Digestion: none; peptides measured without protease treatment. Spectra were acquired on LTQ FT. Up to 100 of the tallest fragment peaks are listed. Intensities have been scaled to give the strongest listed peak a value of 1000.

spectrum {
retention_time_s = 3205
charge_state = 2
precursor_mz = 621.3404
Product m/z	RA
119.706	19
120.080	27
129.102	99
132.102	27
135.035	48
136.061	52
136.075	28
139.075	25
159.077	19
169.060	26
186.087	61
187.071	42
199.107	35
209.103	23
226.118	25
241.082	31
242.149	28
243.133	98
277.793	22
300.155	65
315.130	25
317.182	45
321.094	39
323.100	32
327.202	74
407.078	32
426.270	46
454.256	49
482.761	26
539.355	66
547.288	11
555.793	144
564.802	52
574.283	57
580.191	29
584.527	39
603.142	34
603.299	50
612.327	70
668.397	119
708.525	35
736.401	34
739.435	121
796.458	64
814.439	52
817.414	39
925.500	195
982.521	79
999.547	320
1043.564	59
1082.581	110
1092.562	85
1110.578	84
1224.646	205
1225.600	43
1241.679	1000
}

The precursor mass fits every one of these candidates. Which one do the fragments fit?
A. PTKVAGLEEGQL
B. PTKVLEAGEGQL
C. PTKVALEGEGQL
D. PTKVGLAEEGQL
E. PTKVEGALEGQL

B.

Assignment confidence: almost certain, 99%
Peaks accounted for:
y1: 132.10
b2: 199.11
y2-18: 242.15
y2-17: 243.13
y3-17: 300.16
int(EGQ): 315.13
y3: 317.18
b3: 327.20
b4: 426.27
b10-18^2+: 482.76
b5: 539.36
b11^2+: 555.79
y6: 574.28
b6: 668.40
b7: 739.44
b8: 796.46
b9: 925.50
b10: 982.52
y10: 1043.56
a11: 1082.58
b11-18: 1092.56
b11: 1110.58
parent: 1241.68